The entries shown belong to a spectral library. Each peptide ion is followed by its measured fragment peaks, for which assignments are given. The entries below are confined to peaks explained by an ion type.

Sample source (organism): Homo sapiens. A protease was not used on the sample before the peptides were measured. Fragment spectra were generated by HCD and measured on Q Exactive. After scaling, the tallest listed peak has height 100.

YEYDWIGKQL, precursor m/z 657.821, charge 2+
101.0713	13% (imm(Q))
102.0554	19% (imm(E))
132.1020	38% (y1)
136.0758	100% (imm(Y))
159.0918	12% (imm(W))
242.1500	18% (y2-H2O)
243.1338	23% (y2-NH3)
260.1606	13% (y2)
265.1185	82% (a2)
293.1133	73% (b2)
299.2075	7% (internal-IGK)
314.1824	7% (internal-GKQ)
388.2555	8% (y3)
427.2662	7% (y4-H2O)
428.2522	9% (y4-NH3)
445.2773	36% (y4)
465.1772	14% (internal-YDW)
558.3629	14% (y5)
571.2065	12% (b4)
744.4392	14% (y6)
757.2795	7% (b5)
859.4683	9% (y7)
1005.5060	10% (y8-NH3)
1022.5309	26% (y8)
ID confidence: very high, 99%

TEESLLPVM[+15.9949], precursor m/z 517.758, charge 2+
72.0816	26% (imm(V))
74.0608	6% (a1)
84.0449	5% (imm(E-H2O))
86.0971	100% (imm(L/I))
102.0554	8% (imm(E))
166.0534	42% (y1)
169.1337	7% (internal-PV-CO)
197.1288	11% (internal-PV)
201.1240	9% (y2-CH4SO)
203.1028	11% (a2)
217.0820	13% (internal-ES)
231.0976	15% (b2)
265.1215	7% (y2)
298.1760	4% (y3-CH4SO)
360.1399	5% (b3)
362.1744	36% (y3)
429.1623	4% (b4-H2O)
475.2596	5% (y4)
542.2454	6% (b5-H2O)
560.2568	4% (b5)
655.3278	4% (b6-H2O)
673.3399	4% (b6)
ID confidence: very high, 99%

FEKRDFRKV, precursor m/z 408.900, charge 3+
88.0399	6% (imm(D))
102.0554	24% (imm(E))
118.0863	5% (y1)
120.0810	100% (imm(F))
249.1229	15% (a2)
275.1792	15% (y4^2)
402.8956	5% (precursor-H2O^3)
403.2276	9% (precursor-NH3^3)
466.2770	6% (y7-NH3^2)
474.7912	43% (y7^2)
530.8039	5% (y8-NH3^2)
539.3120	49% (y8^2)
543.3077	22% (b4-H2O)
549.3527	7% (y4)
561.3091	7% (b4)
676.3397	9% (b5)
ID confidence: very high, 99%

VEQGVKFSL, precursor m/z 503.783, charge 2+
72.0815	87% (imm(V))
84.0449	20% (imm(E-H2O))
84.0813	14% (imm(K-NH3))
86.0970	100% (imm(L/I))
101.0713	29% (imm(Q))
102.0553	16% (imm(E))
120.0809	26% (imm(F))
132.1019	53% (y1)
201.1233	71% (a2)
219.1341	17% (y2)
229.1182	49% (b2)
240.0978	8% (internal-EQ-H2O)
258.1085	4% (internal-EQ)
285.1559	6% (internal-QGV)
285.1905	5% (internal-GVK)
357.1766	6% (b3)
380.7209	21% (y7-H2O^2)
432.2603	7% (internal-GVKF)
494.2983	21% (y4)
650.3868	24% (y6)
760.4340	11% (y7-H2O)
761.4204	31% (y7-NH3)
778.4464	13% (y7)
907.4901	6% (y8)
ID confidence: very high, 99%